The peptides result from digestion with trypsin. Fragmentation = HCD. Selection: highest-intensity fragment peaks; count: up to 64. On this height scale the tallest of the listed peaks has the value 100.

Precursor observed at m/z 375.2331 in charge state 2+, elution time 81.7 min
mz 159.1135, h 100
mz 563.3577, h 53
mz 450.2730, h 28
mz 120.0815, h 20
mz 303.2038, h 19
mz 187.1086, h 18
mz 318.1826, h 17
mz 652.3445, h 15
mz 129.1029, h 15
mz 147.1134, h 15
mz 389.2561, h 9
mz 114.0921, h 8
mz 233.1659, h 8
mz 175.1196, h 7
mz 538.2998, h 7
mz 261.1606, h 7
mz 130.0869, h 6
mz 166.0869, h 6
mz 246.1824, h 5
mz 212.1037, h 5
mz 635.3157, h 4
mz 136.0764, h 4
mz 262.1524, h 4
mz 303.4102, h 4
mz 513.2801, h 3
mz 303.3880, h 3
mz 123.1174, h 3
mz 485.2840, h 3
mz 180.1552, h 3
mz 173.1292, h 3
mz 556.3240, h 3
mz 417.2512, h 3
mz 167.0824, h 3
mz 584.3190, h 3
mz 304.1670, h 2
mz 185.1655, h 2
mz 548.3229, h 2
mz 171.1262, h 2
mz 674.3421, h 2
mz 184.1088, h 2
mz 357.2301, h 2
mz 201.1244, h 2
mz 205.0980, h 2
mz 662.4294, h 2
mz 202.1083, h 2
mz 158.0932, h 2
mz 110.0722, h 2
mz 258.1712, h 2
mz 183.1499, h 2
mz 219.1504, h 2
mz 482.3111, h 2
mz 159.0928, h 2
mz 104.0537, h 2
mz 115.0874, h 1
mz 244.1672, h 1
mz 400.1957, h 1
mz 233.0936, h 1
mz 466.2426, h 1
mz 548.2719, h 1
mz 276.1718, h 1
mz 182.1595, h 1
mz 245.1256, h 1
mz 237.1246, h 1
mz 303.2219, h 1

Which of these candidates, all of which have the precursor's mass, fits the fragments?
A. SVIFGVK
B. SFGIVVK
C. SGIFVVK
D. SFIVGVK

Selected: A, SVIFGVK. Matched b and y ions stand at 7 for A, 3 for B, 4 for C and 4 for D.

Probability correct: 99%
What each peak is: {"y1 +K": 147.11, "y2 +V": 246.18, "y3 +G": 303.20, "y4 +F": 450.27, "y5 +I": 563.36, "y6 +V": 662.43, "b2 +SV": 187.11, "y1-H2O": 129.10, "y1-NH3": 130.09, "a2": 159.11, "int FG": 205.10, "int IF-CO": 233.17, "int IF": 261.16, "int FGV": 304.17, "int IFG": 318.18, "int VIFG": 417.25, "immonium F": 120.08}